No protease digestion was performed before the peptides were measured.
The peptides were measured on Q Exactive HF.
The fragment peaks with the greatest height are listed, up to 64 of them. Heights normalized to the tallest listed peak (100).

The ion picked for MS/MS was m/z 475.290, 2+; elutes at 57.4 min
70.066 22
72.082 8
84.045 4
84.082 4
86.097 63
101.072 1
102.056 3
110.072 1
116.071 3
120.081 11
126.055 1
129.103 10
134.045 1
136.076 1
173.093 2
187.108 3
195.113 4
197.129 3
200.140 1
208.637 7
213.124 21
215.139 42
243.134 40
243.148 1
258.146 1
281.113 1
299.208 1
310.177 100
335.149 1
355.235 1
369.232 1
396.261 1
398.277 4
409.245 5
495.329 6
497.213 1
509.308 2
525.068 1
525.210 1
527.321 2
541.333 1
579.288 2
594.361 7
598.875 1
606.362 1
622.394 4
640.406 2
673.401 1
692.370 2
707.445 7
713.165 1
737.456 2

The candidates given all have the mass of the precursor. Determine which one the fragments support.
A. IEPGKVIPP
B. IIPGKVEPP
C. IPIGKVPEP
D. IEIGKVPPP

Answer: D
Matched b and y ions per candidate: 6 for A, 4 for B, 1 for C and 11 for D.

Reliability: 99%
Interpreted peaks:
310.177	y3
86.097	immonium L/I
215.139	a2
243.134	b2
70.066	immonium P
213.124	y2
72.082	immonium V
594.361	y6
707.445	y7
409.245	y4
622.394	b6-H2O
398.277	internal IGKV
84.082	immonium K-NH3
84.045	immonium E-H2O
195.113	y2-H2O
102.056	immonium E
116.071	y1
197.129	internal VP
737.456	b7
640.406	b6
299.208	internal IGK
541.333	b5
369.232	b7++